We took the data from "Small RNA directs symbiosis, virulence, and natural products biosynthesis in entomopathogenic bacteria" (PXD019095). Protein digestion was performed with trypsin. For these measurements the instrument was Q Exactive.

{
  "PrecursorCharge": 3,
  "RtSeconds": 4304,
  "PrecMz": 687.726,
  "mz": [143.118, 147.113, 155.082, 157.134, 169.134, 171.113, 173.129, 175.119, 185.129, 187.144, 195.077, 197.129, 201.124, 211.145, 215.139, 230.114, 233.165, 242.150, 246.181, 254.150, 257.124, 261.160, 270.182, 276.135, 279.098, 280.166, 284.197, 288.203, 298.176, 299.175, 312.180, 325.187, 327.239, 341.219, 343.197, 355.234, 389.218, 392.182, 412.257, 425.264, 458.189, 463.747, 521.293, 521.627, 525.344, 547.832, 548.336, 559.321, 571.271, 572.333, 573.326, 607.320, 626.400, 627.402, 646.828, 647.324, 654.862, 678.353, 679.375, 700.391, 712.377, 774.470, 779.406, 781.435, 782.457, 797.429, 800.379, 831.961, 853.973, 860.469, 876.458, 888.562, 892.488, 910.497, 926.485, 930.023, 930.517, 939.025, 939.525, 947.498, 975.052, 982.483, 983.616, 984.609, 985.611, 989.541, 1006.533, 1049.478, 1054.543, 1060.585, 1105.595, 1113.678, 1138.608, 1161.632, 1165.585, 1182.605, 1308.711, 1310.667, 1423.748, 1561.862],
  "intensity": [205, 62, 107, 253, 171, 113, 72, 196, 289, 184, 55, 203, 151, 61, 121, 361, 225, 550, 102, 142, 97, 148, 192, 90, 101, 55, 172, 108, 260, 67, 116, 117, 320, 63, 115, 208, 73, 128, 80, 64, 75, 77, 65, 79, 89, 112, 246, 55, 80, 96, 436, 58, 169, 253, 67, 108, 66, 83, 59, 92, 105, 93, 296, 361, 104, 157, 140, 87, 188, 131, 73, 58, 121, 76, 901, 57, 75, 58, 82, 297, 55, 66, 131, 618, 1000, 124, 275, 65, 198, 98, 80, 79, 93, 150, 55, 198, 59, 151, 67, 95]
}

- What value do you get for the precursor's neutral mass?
  The m/z less the proton mass (1.00728), all multiplied by 3, is 2060.156 Da.

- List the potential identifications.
    LAGILGLLQQQPEQFLHR (prob. 99%)

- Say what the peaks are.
  157.134 a2, 175.119 y1, 185.129 b2, 242.150 b3, 284.197 int. GIL, 312.180 y2, 327.239 a4, 341.219 int. GILG, 355.234 b4, 389.218 int. QFL, 412.257 int. GLLQ, 425.264 y3, 463.747 y7²⁺, 525.344 b6, 572.333 y4, 646.828 y10-H2O²⁺, 647.324 y10-NH3²⁺, 700.391 y5, 712.377 y11²⁺, 797.429 y13²⁺, 853.973 y14²⁺, 926.485 y7, 930.023 y16-H2O²⁺, 930.517 y16-NH3²⁺, 939.025 y16²⁺, 939.525 y16²⁺ isotope, 1054.543 y8, 1165.585 y9-NH3, 1182.605 y9, 1310.667 y10, 1423.748 y11

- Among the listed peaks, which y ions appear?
  y1, y2, y3, y4, y5, y7, y8, y9, y10, y11, y13, y14 and y16.

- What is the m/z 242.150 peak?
  The signal at m/z 242.150 is annotated b3: the first 3 residues (LAG), charge 1+.